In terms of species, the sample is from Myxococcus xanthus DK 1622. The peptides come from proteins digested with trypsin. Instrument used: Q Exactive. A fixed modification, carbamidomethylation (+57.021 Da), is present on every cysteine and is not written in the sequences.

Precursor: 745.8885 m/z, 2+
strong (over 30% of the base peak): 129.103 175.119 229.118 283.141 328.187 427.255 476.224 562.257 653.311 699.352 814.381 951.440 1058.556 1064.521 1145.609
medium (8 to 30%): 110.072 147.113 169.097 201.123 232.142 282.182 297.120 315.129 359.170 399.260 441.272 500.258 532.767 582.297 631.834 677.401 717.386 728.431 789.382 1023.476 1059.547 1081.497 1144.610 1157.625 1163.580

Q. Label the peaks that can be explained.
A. 110.072 imm(H), 175.119 y1, 201.123 a2, 229.118 b2, 232.142 y2, 315.129 int DAQ, 328.187 b3, 399.260 a4, 427.255 b4, 441.272 int EVVL, 476.224 y9^2, 500.258 y5, 532.767 y10^2, 582.297 y11^2, 631.834 y12^2, 677.401 b6, 699.352 y7, 814.381 y8, 951.440 y9, 1064.521 y10, 1163.580 y11

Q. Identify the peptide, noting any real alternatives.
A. VEVVLHDAQGNPGR
Conf.: almost certain, 99%

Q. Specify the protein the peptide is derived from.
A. Malto-oligosyltrehalose trehalohydrolase (treZ, Q1DEW3), residues 41 to 54.

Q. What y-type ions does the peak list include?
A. y1, y2, y5, y7, y8, y9, y10, y11 and y12.